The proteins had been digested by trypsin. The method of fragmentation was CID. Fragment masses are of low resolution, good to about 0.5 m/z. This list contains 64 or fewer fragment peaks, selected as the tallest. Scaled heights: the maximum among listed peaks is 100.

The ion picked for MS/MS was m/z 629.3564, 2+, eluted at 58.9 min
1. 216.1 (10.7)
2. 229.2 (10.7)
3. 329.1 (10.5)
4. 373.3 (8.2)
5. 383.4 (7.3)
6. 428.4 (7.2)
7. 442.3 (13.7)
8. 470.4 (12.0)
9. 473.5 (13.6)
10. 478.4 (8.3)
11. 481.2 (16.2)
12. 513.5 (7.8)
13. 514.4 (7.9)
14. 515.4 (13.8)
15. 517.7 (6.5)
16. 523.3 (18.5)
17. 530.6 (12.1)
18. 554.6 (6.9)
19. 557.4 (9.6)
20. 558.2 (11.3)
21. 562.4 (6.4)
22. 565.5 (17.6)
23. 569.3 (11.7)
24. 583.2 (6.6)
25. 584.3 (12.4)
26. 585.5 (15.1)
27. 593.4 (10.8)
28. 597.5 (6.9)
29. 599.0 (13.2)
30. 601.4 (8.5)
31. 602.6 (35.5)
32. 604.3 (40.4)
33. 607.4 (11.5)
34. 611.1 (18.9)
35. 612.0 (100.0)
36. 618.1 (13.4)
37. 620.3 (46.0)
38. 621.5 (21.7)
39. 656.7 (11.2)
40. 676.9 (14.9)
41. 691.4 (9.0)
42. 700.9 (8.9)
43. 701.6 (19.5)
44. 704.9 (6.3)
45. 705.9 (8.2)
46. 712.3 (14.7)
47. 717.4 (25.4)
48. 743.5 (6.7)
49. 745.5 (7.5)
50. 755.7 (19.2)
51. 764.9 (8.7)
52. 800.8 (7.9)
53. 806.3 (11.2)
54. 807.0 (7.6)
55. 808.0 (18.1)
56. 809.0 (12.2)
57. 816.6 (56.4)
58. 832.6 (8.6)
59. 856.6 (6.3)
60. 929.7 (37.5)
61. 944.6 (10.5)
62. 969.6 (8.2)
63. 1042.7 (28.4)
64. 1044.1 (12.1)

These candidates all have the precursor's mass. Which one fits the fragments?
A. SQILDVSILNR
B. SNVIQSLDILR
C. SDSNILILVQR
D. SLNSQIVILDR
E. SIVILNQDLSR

A. b and y ions matched to peaks: 15 for A, 1 for B, 5 for C, 4 for D and 2 for E.

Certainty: 90%
Labelled peaks: [(216.1, "b2"), (329.1, "b3"), (442.3, "b4"), (515.4, "y4"), (557.4, "b5"), (585.5, "y5-NH3"), (602.6, "y5"), (620.3, "p-H2O²⁺"), (656.7, "b6"), (701.6, "y6"), (743.5, "b7"), (816.6, "y7"), (856.6, "b8"), (929.7, "y8"), (969.6, "b9"), (1042.7, "y9")]